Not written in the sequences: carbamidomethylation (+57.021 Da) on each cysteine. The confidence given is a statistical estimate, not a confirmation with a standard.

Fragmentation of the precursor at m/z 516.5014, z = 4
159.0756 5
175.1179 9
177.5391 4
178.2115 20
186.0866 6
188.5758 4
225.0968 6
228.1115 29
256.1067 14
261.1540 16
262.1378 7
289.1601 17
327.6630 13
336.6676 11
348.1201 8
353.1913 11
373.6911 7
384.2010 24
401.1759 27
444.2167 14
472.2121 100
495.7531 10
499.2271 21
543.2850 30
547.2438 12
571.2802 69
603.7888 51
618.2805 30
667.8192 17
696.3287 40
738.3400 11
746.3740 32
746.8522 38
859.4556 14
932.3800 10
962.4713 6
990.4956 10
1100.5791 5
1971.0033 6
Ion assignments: y1 +R (175.1179); y2 +N (289.1601); y4 +EE (547.2438); y5 +A (618.2805); y6 +K (746.3740); y6++ (373.6911); y7 +L (859.4556); y8 +M (990.4956); y8++ (495.7531); y10++ +SE (603.7888); y11++ +Q (667.8192); y12++ +G (696.3287); y13++ +T (746.8522); b3 +RDE (401.1759); b4 +A (472.2121); b5 +V (571.2802); b6++ +T (336.6676); y13-NH3++ (738.3400); b6-H2O++ (327.6630); a4 (444.2167); a5 (543.2850); TG internal (159.0756); GQ internal (186.0866); SEM internal (348.1201)
Leading candidate: RDEAVTGQSEMLKAEENR
Probability correct: 99%
Theoretical neutral mass: 2061.9749 Da
Precursor mass error: +0.8 ppm
Measured neutral mass: 2061.976 Da

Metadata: The proteins had been digested by trypsin. The instrument in this experiment was Orbitrap Fusion Lumos; ions were fragmented by HCD.